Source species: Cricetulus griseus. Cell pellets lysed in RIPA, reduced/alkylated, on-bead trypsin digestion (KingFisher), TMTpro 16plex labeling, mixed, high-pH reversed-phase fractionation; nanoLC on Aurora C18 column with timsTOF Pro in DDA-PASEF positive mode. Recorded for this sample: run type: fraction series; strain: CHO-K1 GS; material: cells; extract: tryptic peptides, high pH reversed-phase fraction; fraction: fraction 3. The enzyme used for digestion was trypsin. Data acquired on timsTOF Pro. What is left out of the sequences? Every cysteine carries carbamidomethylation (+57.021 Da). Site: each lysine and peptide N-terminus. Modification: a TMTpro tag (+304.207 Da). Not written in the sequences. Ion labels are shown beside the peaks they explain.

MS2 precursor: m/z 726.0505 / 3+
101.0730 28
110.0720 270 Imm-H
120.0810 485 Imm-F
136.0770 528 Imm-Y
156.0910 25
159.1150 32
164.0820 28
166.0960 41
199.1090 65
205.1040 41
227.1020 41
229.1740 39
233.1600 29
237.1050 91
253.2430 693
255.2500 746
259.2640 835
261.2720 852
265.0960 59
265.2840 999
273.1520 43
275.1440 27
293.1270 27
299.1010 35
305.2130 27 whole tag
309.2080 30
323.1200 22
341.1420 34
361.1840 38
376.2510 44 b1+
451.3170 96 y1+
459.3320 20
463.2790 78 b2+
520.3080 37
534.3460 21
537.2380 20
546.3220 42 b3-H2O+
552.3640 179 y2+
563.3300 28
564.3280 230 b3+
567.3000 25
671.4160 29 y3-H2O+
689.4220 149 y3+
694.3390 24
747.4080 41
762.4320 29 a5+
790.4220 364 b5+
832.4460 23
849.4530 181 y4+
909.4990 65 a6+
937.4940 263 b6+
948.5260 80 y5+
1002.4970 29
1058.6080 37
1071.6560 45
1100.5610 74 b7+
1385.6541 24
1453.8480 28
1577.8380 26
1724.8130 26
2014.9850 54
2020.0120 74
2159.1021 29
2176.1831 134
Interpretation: ASTPEFYQVCHTK (99%)
Modified residues: only the fixed ones | Molecular formula: C85[13C]14H152N20[15N]4O28S | Calculated monoisotopic mass: 2175.1280 Da | Precursor error: +0.8 ppm | Bond coverage: 11 of 12 | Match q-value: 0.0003 | Taxon: Cricetulus griseus | Precursor neutral mass: 2175.130 Da